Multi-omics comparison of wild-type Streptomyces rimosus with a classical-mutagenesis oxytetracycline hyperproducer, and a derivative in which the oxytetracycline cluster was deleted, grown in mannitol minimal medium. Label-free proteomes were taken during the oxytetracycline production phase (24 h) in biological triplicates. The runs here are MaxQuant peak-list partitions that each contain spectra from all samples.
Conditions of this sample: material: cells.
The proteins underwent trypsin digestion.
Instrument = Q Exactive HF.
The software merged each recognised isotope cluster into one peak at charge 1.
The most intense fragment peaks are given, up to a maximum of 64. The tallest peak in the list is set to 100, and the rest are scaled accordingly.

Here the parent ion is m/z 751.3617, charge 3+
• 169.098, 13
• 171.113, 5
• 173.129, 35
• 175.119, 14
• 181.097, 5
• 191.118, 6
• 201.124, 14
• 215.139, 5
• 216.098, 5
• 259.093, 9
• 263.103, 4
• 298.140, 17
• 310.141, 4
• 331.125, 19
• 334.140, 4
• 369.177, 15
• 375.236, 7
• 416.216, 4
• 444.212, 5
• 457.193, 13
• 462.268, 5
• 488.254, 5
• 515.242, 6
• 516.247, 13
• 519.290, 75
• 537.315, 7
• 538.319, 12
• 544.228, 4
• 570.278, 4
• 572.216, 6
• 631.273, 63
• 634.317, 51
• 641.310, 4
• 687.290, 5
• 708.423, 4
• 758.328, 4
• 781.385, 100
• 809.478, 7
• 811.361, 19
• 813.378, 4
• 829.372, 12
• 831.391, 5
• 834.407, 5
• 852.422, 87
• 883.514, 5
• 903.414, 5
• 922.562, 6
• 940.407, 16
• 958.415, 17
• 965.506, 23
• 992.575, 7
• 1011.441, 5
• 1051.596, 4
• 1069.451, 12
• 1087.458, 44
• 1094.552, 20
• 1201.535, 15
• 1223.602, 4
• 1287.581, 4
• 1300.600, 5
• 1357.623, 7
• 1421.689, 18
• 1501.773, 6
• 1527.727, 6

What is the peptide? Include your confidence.
TVPAEAFDPTEELAFDGSSIR, probability 0.99

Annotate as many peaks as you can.
781.385: y7 | 852.422: y8 | 519.290: y5 | 631.273: internal PAEAFD | 634.317: y6 | 173.129: a2 | 965.506: y9 | 1094.552: y10 | 1421.689: y13 | 298.140: internal PAE | 369.177: internal PAEA | 175.119: y1 | 201.124: b2 | 516.247: internal PAEAF | 457.193: internal PTEE | 169.098: internal PA | 259.093: internal EE | 375.236: y3 | 831.391: b8 | 834.407: y8-H2O | 462.268: y4 | 570.278: internal PTEEL | 1287.581: b12 | 263.103: internal FD | 1223.602: y11 | 813.378: b8-H2O | 334.140: internal AFD